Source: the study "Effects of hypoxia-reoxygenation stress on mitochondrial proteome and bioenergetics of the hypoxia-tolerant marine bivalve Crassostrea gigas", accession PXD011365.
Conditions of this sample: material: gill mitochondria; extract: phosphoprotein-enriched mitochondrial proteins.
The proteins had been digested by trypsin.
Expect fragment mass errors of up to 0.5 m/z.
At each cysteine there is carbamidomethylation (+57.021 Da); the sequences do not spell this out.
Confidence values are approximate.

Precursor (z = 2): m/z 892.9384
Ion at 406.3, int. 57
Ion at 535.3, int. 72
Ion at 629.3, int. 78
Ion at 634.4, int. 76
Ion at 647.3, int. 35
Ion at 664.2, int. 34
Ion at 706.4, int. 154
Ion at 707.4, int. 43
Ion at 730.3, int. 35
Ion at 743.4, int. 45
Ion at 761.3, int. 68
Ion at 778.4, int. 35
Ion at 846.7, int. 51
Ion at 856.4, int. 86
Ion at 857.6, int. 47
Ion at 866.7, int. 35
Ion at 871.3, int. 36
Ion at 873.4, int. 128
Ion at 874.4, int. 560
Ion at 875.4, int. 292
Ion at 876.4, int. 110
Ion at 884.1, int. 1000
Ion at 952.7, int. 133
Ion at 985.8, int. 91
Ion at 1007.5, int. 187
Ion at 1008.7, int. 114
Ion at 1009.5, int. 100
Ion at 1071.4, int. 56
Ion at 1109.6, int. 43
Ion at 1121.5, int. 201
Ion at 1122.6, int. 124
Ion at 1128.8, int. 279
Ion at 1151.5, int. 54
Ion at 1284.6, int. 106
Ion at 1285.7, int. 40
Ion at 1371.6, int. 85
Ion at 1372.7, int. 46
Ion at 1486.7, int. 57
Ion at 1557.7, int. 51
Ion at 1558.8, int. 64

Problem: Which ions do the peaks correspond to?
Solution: {"406.3": "y4", "535.3": "y5", "634.4": "y6", "1007.5": "y9", "1121.5": "y10", "1284.6": "y11", "1371.6": "y12", "1486.7": "y13", "1557.7": "y14", "664.2": "b6", "778.4": "b7", "1151.5": "b10", "647.3": "b6-NH3", "761.3": "b7-NH3", "873.4": "b8-H2O", "874.4": "b8-NH3", "884.1": "precursor-H2O++", "875.4": "b8-NH3 iso1", "1008.7": "y9 iso1", "1122.6": "y10 iso1", "1285.7": "y11 iso1", "1372.7": "y12 iso1"}

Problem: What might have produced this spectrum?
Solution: QVADSYNIPYVETSAK
ID confidence: 0.99

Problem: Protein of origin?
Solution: small monomeric GTPase (CGI_10023395, K1QZJ6), residues 127 to 142; it is shared, with other genes numbering 4.

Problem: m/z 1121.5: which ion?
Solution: The signal at m/z 1121.5 is annotated y10: the last 10 residues (NIPYVETSAK), charge 1+.

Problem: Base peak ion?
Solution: Ion: precursor-H2O++. m/z: 884.1. Corresponds to the whole peptide after loss of water.